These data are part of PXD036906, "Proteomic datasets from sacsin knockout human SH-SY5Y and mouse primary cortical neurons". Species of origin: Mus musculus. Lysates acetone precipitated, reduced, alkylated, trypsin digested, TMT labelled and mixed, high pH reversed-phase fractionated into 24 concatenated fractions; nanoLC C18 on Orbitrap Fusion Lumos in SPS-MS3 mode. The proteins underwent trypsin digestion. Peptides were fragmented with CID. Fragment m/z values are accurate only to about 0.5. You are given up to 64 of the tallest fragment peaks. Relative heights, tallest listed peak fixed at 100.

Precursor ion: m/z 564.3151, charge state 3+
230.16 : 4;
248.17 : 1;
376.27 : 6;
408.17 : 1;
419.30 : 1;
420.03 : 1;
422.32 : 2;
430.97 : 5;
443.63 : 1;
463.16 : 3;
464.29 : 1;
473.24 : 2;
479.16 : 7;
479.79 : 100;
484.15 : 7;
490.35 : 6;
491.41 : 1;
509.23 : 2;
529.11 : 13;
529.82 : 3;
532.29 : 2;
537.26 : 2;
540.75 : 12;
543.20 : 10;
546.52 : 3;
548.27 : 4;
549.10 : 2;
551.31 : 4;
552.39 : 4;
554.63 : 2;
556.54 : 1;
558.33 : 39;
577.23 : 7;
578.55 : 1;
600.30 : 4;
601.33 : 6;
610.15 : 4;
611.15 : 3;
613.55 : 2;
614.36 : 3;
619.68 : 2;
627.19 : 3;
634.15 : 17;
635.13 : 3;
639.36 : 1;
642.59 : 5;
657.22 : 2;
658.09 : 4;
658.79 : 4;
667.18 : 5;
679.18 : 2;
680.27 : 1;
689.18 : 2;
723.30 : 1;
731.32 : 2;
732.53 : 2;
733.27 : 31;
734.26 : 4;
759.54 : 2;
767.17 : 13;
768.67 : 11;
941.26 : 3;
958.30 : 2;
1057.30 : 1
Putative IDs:
#1 [TMT6plex]-RFYFDVGSNK[TMT6plex]	almost certain, 99%
Molecular formula: C73[13C]8H121N17[15N]2O20
Bonds covered: 5 of 9
Protein: Purine-rich element-binding protein gamma (Purg, Q8R4E6)
Position in protein: 276-285
Taxon: Mus musculus
Observed mass: 1689.923 Da
Residues the ladder does not order: R1-D5
Peak assignments:
m/z 376.27: y1
m/z 479.79: b5^2
m/z 490.35: y2
m/z 491.41: y2 iso1
m/z 529.11: b6^2
m/z 577.23: y3
m/z 601.33: b8^2
m/z 634.15: y4
m/z 635.13: y4 iso1
m/z 733.27: y5
m/z 734.26: y5 iso1